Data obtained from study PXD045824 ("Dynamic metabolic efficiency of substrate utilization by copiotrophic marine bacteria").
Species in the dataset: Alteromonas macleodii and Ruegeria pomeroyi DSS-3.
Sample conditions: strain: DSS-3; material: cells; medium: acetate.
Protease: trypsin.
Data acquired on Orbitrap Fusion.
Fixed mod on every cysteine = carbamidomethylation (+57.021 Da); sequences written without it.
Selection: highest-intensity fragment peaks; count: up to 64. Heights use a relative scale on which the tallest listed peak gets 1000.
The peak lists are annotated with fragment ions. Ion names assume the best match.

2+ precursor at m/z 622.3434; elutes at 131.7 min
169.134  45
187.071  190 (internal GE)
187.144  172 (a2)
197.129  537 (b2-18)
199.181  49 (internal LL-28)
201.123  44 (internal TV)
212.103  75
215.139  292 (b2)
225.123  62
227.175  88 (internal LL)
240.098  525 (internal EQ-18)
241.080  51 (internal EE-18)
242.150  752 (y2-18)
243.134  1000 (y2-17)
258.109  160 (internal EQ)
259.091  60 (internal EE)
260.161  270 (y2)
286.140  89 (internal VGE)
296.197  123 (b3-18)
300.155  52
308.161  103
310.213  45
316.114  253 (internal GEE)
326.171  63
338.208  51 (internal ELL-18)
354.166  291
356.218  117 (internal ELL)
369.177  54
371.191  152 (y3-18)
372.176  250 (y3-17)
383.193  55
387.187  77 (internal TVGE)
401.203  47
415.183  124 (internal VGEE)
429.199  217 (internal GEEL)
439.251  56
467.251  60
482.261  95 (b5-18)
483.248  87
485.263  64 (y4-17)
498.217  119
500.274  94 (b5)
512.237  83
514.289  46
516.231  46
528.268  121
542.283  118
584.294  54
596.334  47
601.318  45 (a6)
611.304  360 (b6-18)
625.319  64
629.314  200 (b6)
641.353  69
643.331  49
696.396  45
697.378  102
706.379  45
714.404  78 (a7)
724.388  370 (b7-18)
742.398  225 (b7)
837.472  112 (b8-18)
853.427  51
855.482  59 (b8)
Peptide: LTVGEELLEQI - 99%
PTMs: none; Theoretical neutral mass: 1242.6707 Da; Precursor error: +1.2 ppm; Intensity explained: 77%; Bonds covered: 6 of 10; From protein: Glutathione-dependent peroxiredoxin (SPO3736, Q5LM28); Protein's organism: Ruegeria pomeroyi; Neutral mass: 1242.672 Da